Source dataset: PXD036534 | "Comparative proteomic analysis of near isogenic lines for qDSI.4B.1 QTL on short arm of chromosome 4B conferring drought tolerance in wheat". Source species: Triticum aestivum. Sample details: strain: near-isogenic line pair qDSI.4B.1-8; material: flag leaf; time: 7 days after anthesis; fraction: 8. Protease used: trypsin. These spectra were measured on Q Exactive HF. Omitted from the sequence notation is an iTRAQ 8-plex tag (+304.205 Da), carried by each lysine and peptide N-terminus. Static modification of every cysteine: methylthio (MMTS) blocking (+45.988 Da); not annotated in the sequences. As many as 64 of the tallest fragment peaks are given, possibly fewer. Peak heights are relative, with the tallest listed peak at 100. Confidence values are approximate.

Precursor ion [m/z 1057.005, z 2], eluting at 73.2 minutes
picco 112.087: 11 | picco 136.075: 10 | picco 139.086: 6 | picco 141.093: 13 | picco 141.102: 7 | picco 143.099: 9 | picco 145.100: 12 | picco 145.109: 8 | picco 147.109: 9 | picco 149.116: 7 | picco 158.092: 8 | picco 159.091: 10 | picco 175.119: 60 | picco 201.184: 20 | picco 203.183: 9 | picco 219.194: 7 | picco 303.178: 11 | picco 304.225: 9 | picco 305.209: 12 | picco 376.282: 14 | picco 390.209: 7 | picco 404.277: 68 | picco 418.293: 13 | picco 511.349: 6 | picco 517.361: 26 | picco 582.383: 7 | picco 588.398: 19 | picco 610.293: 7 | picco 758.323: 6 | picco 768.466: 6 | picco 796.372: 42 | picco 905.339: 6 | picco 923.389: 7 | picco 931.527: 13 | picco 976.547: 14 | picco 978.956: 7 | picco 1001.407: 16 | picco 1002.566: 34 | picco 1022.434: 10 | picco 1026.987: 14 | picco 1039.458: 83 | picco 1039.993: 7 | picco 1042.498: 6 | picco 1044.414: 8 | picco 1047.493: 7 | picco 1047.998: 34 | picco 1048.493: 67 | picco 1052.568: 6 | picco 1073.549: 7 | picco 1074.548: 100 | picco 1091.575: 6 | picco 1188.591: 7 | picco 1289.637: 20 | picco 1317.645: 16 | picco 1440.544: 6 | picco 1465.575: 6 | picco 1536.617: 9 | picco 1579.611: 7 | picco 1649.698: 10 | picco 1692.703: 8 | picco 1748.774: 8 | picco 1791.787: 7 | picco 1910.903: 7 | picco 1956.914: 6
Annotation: 175.119: y1 +R, 303.178: y2 +Q, 390.209: y3 +S, 610.293: y5 +GY, 796.372: y6 +W, 1039.458: y8 +NE, 404.277: b1 +V, 517.361: b2 +I, 588.398: b3 +A, 1074.548: b6 +WYD[Cation:Na], 1188.591: b7 +N, 1317.645: b8 +E, 158.092: y1-NH3, 1022.434: y8-NH3, 1579.611: y12-NH3, 1692.703: y13-NH3, 376.282: a1, 1289.637: a8, 1047.998: prec-H2O(2+), 1048.493: prec-NH3(2+), 112.087: Imm-R-NH3, 136.075: Imm-Y, 159.091: Imm-W
Potential peptides:
- VIAWYDNEWGYSQR, carrying a sodium ion in place of a proton (+21.982 Da) at an undetermined site (fairly confident)
Measured neutral mass: 2111.995 Da